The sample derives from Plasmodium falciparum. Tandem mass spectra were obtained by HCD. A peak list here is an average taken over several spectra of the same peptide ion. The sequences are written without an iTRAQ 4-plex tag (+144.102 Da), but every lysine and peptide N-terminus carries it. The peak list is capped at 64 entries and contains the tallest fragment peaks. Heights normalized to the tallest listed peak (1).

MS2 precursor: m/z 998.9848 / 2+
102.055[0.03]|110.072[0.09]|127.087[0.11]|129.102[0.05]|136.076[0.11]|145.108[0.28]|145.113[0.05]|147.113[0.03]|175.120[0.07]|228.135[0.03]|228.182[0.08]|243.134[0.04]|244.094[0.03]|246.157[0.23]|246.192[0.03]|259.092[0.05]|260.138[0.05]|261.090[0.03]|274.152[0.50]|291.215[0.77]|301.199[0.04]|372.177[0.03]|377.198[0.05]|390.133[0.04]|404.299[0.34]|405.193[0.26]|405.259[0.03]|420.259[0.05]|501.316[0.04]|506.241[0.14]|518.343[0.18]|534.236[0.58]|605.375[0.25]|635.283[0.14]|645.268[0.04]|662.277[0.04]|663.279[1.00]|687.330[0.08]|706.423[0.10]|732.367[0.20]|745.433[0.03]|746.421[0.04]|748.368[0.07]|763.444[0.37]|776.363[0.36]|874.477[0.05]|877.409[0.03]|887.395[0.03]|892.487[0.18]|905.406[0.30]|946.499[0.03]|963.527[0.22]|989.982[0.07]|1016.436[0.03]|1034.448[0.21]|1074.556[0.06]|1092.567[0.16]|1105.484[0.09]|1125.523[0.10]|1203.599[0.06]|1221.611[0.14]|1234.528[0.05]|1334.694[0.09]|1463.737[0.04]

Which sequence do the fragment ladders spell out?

Precursor at m/z 998.9848 and 2+, hence neutral mass 1995.955 Da.

y ions: C-terminus first, starting mass water plus a proton (19.018):
y1 291.215: +272.197 = K(+144.10)
y2 404.299: +113.084 = L/I
y3 518.343: +114.044 = N
y4 605.375: +87.032 = S
y5 706.423: +101.048 = T
y6 763.444: +57.021 = G
y7 892.487: +129.043 = E
y8 963.527: +71.040 = A
y9 1092.567: +129.040 = E
y10 1221.611: +129.044 = E
y11 1334.694: +113.083 = L/I
y12 1463.737: +129.043 = E
Subtracting the last y ion from MH+: 533.23 = residues not identified by this step

b series, N-terminal residue first, counted from a proton (1.007):
b1 274.152: +273.145 = E with the terminal +144.10
b2 405.193: +131.041 = M
b3 534.236: +129.043 = E
b4 663.279: +129.043 = E
b5 776.363: +113.084 = L/I
b6 905.406: +129.043 = E
b7 1034.448: +129.042 = E
b8 1105.484: +71.036 = A
b9 1234.528: +129.044 = E

Result: EMEELEEAEGTSNLK, 1995.955 Da (calculated). The masses do not tell L from I, so that choice is not read from the ladders.

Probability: 99%
Assigned peaks: 291.22 is y1+, 404.30 is y2+, 518.34 is y3+, 605.38 is y4+, 706.42 is y5+, 763.44 is y6+, 892.49 is y7+, 963.53 is y8+, 1092.57 is y9+, 1221.61 is y10+, 1334.69 is y11+, 1463.74 is y12+, 732.37 is y12++, 274.15 is b1+, 405.19 is b2+, 534.24 is b3+, 663.28 is b4+, 776.36 is b5+, 905.41 is b6+, 1034.45 is b7+, 1105.48 is b8+, 1234.53 is b9+, 501.32 is y3-NH3+, 745.43 is y6-H2O+, 746.42 is y6-NH3+, 874.48 is y7-H2O+, 946.50 is y8-NH3+, 1074.56 is y9-H2O+, 1203.60 is y10-H2O+, 645.27 is b4-H2O+, 887.40 is b6-H2O+, 1016.44 is b7-H2O+, 246.16 is a1+, 377.20 is a2+, 506.24 is a3+, 635.28 is a4+, 748.37 is a5+, 877.41 is a6+, 989.98 is precursor-H2O++, 228.14 is int. NL, 243.13 is int. EL, 259.09 is int. EE, 261.09 is int. ME, 372.18 is int. EEL, 390.13 is int. MEE, 102.06 is immonium E, 145.11 is tag ion